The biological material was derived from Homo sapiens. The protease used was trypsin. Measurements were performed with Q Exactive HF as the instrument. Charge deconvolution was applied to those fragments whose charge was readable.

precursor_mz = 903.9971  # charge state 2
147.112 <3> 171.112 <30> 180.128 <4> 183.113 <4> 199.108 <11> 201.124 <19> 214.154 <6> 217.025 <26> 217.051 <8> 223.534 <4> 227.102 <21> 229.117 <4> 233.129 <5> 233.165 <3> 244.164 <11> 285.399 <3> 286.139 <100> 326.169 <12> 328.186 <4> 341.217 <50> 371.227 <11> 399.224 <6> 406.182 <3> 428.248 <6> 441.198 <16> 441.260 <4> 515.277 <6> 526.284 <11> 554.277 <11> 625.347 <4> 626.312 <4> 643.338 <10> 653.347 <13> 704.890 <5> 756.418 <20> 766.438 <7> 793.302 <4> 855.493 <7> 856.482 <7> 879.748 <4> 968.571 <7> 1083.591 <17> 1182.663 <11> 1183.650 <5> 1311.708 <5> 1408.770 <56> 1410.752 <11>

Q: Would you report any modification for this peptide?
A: Nope.

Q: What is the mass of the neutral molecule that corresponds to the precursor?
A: Neutral mass: 1805.980 Da; formula: (m/z − 1.00728) × 2.

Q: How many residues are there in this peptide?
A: The peptide has 17 residues.

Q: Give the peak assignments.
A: 147.112 -> y1, 171.112 -> b2, 199.108 -> int. PE-CO, 201.124 -> int. LD-CO, 227.102 -> int. PE, 229.117 -> int. LD, 244.164 -> y2, 286.139 -> b3, 326.169 -> int. DIP, 328.186 -> int. VDL, 341.217 -> y3, 371.227 -> a4, 399.224 -> b4, 428.248 -> y4, 441.198 -> int. PEVD, 515.277 -> y5, 554.277 -> int. PEVDL, 626.312 -> y6-NH3, 643.338 -> y6, 653.347 -> int. PEVDLV, 704.890 -> y13 2+, 756.418 -> y7, 855.493 -> y8, 968.571 -> y9, 1083.591 -> y10, 1182.663 -> y11, 1311.708 -> y12, 1408.770 -> y13

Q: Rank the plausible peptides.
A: GLDIPEVDLVIQSSPPK (99%)

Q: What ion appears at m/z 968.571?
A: The peak at m/z 968.571 comes from y9, that is, the last 9 residues (LVIQSSPPK), charge 1+.

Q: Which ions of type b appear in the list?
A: b2, b3 and b4.

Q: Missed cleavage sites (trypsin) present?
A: Zero missed sites.